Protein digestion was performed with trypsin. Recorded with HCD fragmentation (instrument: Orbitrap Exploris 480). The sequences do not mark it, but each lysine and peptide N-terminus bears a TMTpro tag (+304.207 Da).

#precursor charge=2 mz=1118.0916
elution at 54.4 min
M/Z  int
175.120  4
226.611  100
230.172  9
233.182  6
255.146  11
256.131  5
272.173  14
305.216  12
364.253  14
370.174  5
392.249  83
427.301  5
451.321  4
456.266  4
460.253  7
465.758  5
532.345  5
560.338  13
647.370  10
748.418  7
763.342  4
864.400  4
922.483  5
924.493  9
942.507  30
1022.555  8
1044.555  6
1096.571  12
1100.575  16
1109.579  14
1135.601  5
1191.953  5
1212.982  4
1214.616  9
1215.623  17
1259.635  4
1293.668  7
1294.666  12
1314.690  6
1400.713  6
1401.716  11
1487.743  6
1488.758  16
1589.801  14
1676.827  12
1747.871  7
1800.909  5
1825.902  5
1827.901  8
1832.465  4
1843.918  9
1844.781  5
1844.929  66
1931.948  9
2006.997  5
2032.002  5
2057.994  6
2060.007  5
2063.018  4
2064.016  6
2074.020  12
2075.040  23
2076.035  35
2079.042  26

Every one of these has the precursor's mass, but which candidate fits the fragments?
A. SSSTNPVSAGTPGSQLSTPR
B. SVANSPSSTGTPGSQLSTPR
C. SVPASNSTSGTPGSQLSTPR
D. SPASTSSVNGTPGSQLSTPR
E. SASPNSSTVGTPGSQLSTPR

Answer: D
b and y ions matched: 9 for A, 9 for B, 9 for C, 16 for D and 10 for E.

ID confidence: firm, 99%
Matched peaks:
m/z 175.120: y1
m/z 272.173: y2
m/z 460.253: y4
m/z 942.507: y9
m/z 1100.575: y11
m/z 1214.616: y12
m/z 1400.713: y14
m/z 1487.743: y15
m/z 1843.918: y19
m/z 392.249: b1
m/z 560.338: b3
m/z 647.370: b4
m/z 748.418: b5
m/z 922.483: b7
m/z 1135.601: b9
m/z 1293.668: b11
m/z 255.146: y2-NH3
m/z 924.493: y9-H2O
m/z 1825.902: y19-H2O
m/z 1844.929: b17-H2O
m/z 364.253: a1
m/z 532.345: a3
m/z 1109.579: precursor-NH3++
m/z 256.131: int(PAS)
m/z 370.174: int(NGTP)
m/z 305.216: whole tag